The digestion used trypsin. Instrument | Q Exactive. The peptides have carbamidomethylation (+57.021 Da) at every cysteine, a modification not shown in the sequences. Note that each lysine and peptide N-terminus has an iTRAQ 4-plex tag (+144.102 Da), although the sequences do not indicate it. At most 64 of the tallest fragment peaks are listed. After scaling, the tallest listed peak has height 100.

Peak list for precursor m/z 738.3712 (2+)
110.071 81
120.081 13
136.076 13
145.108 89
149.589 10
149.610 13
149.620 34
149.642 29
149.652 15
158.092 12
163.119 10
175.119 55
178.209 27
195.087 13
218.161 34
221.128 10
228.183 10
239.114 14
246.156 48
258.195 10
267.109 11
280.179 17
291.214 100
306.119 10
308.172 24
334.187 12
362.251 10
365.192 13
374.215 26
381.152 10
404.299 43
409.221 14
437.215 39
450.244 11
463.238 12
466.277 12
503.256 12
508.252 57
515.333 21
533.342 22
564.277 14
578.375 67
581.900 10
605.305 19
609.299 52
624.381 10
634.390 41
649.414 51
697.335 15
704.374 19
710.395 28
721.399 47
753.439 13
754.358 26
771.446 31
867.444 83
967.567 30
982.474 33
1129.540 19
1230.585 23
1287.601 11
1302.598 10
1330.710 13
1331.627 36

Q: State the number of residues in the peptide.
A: It has 12 residues.

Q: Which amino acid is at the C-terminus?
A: It is arginine (R).

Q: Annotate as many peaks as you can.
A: 145.108: intact tag, 867.444: y8, 110.071: Imm-H, 175.119: y1, 609.299: b4, 246.156: b1, 218.161: a1, 982.474: y9, 374.215: y3, 754.358: y7, 1230.585: b10, 1129.540: y10, 704.374: b5-H2O, 697.335: y6, 365.192: internal-LGGH, 120.081: Imm-F, 466.277: a3, 158.092: y1-NH3, 503.256: y4, 381.152: internal-GGHE

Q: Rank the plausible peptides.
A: {"TTFDLGGHEQAR": "near certain, 99%"}